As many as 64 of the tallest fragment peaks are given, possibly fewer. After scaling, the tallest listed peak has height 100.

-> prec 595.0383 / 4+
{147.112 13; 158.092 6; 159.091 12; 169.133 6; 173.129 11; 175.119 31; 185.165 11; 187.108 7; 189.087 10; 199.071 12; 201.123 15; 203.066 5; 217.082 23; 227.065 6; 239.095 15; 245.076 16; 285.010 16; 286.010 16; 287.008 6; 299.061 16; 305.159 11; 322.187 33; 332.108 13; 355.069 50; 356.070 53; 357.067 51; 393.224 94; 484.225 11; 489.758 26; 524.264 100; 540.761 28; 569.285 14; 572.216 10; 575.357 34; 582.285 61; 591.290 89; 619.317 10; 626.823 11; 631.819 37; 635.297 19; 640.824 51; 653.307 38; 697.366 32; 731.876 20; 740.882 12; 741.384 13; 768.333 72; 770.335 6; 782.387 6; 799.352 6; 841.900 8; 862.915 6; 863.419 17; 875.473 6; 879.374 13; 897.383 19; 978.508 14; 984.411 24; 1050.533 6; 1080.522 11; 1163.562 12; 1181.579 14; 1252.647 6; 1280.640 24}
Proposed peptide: SDMTHARPALTVLSEDEMAFR, firm
Modifications: none; Chemical formula: C100H161N29O34S2; Calculated mass: 2376.1202 Da; Precursor error: +1.6 ppm; Share of listed intensity explained: 70%; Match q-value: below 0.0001; Observed mass: 2376.124 Da; Residues the ladder does not order: S1-D2, M3-H5, A6-R7, P8-A9
Annotation:
m/z 524.264: y4
m/z 393.224: y3
m/z 591.290: b11^2
m/z 768.333: y6
m/z 582.285: b11-18^2
m/z 640.824: b12^2
m/z 653.307: y5
m/z 631.819: b12-18^2
m/z 322.187: y2
m/z 697.366: b13^2
m/z 175.119: y1
m/z 540.761: b10^2
m/z 1280.640: b12
m/z 984.411: y8
m/z 217.082: int. SE
m/z 731.876: b14-18^2
m/z 897.383: y7
m/z 635.297: y5-18
m/z 245.076: int. ED
m/z 201.123: int. TV
m/z 1181.579: b11
m/z 879.374: b8-17
m/z 332.108: int. SED
m/z 741.384: b14^2+i
m/z 1163.562: b11-18
m/z 740.882: b14^2
m/z 199.071: int. SE-18
m/z 484.225: b9^2
m/z 1080.522: b10
m/z 173.129: int. TV-28
m/z 305.159: y2-17
m/z 189.087: int. SE-28
m/z 572.216: b5
m/z 862.915: b16^2
m/z 158.092: y1-17
m/z 799.352: b7
m/z 1252.647: a12
m/z 227.065: int. ED-18
m/z 203.066: b2

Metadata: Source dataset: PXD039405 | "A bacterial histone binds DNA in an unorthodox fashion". Recorded for this sample: organism: Bdellovibrio bacteriovorus; material: cells; extract: whole cell extract; method: Q Exactive, HCD, 120 min gradient. Protease used: trypsin. Which fragmentation method? HCD.